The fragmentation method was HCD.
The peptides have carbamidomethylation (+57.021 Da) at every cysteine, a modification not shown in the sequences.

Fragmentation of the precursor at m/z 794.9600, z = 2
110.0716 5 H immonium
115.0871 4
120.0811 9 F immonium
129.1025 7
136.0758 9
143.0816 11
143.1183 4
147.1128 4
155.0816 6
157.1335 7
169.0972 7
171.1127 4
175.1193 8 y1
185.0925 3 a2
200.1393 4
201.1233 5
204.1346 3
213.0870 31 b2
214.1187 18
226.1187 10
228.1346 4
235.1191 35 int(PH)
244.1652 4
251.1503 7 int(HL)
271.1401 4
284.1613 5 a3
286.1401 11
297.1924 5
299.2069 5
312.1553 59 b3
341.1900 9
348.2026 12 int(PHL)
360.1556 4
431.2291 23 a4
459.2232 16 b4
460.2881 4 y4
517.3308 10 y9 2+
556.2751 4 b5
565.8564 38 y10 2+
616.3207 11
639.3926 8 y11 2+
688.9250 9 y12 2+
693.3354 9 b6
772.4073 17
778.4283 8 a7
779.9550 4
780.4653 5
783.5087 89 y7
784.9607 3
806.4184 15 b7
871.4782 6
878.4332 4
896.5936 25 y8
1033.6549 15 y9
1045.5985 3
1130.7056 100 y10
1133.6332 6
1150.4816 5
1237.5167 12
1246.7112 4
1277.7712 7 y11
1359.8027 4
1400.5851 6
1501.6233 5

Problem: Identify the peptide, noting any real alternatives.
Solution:
#1 PDVFPHLPLIAITR, probability 90%

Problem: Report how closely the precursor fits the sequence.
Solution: Theoretical m/z = 794.9641, thus error = -5.2 ppm.

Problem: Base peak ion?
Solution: The ion y10 gives the peak at m/z 1130.7056; it corresponds to the last 10 residues (PHLPLIAITR), charge 1+.

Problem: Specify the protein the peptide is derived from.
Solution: Lon protease homolog, mitochondrial (LONP1, P36776), residues 118 to 131.

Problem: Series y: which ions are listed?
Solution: y1, y4, y7, y8, y9, y10, y11 and y12.